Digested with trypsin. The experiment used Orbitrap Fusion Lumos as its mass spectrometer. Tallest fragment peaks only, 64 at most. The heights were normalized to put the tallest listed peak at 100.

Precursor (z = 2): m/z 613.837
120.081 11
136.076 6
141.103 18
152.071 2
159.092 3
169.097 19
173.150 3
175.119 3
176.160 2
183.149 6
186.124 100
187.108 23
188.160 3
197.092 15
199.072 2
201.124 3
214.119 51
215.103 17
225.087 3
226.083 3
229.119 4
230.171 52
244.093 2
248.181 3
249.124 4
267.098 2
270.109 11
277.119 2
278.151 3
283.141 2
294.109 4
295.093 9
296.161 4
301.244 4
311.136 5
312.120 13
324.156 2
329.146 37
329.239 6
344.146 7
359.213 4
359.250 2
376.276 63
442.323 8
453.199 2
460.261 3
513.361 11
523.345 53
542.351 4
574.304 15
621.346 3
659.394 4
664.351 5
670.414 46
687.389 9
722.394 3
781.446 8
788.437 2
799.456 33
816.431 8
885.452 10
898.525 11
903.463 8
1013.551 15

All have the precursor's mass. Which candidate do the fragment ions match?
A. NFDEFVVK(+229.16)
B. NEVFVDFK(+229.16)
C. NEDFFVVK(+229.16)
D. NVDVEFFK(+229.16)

Candidate D: NVDVEFFK(+229.16). Per candidate, the matched b and y ions number 1 for A, 3 for B, 2 for C and 8 for D.

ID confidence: high
Ions assigned: 120.081 imm. F, 186.124 a2, 187.108 internal VD-28, 197.092 b2-17, 201.124 internal VE-28, 214.119 b2, 215.103 internal VD, 229.119 internal VE, 230.171 cleaved tag, 249.124 internal EF-28, 277.119 internal EF, 311.136 b3-18, 312.120 b3-17, 329.146 b3, 344.146 internal DVE, 359.250 y1-17, 376.276 y1, 523.345 y2, 670.414 y3, 781.446 y4-18, 799.456 y4, 898.525 y5, 1013.551 y6